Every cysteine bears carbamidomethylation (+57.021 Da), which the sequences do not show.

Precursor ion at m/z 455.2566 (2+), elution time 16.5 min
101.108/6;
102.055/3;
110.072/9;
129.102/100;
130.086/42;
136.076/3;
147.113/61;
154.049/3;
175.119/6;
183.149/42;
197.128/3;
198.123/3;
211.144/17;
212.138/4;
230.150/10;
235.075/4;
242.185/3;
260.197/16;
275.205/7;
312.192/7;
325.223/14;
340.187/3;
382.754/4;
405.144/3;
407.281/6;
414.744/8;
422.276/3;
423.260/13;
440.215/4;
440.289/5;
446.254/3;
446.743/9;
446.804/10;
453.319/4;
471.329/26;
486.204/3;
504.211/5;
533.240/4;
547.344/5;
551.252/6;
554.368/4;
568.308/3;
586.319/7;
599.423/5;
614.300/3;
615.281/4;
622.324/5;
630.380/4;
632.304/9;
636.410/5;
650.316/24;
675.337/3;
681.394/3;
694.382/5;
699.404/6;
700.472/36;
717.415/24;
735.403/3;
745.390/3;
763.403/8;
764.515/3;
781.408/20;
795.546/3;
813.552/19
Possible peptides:
* KSM[Oxidation]STVIK: 50%
* KSM[Oxidation]STVLK: 50%
Fragment ions, assuming the first:
147.11	y1 +K
260.20	y2 +I
547.34	y5 +STV
694.38	y6 +M[Oxidation]
781.41	y7 +S
551.25	b5
650.32	b6 +V
763.40	b7 +I
129.10	y1-H2O
130.09	y1-NH3
242.19	y2-H2O
630.38	y6-CH4SO
717.42	y7-CH4SO
198.12	b2-H2O
533.24	b5-H2O
586.32	b6-CH4SO
632.30	b6-H2O
699.40	b7-CH4SO
745.39	b7-H2O
101.11	a1
622.32	a6
735.40	a7
423.26	precursor-CH4SO++
446.25	precursor-H2O++
446.74	precursor-NH3++

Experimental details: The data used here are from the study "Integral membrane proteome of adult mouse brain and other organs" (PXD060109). In terms of species, the sample is from Mus musculus. Label-free quantitative proteomics of integral membrane fractions from brain and other organs of adult wild-type mice, used to compare the abundance of calcium transport systems (PMCA, NCX, SERCA) across tissues. There is one run per tissue. Sample details: genotype: wild type; material: forebrain; extract: integral membrane fraction (carbonate-extracted); time: adult. Cleaved with trypsin.